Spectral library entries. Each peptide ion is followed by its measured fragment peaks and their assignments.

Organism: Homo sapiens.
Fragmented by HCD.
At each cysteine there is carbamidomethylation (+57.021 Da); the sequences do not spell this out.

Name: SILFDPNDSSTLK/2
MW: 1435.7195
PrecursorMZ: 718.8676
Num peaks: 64
120.0808 16 immonium F
128.1067 2
129.1022 6 y1-H2O
130.0859 2 y1-NH3
136.0757 2
147.1126 7 y1
173.1283 87 a2
200.1023 1
200.1389 2
201.1232 88 b2
207.1130 5
212.1015 4 int. PN
215.1400 1 int. TL
217.0807 1
228.1340 2
233.0411 5
233.1645 27 int. LF-CO
235.1075 3 int. FD-CO
243.1331 2
245.0762 7
260.1971 1 y2
261.1597 11 int. LF
263.1034 2 int. FD
269.1854 4
296.1952 1 b3-H2O
303.1713 1
314.2070 32 b3
316.1134 5
327.1288 5 int. DPN
341.2199 1
376.1861 21 int. LFD
414.1593 2 int. PNDS
431.2204 14 y8^2+
433.2789 2
442.1580 2 int. DPND
445.2126 2
448.2768 2 y4
488.7295 5 y9^2+
535.3077 10 y5
570.2158 1
584.2254 1
602.2144 9
650.3356 5 y6
679.3170 1
697.3158 2
715.3201 2
724.4431 1
764.3732 6 y7
807.3848 1
830.3511 2
843.4192 4 y8-H2O
844.4100 2 y8-NH3
853.3676 2
861.4291 100 y8
936.4091 1
959.4349 2 y9-NH3
976.2687 2
976.4575 46 y9
978.4457 2
1021.5991 5
1123.5254 42 y10
1204.4152 2
1236.6042 15 y11
1238.6001 2
Match confidence: 0.99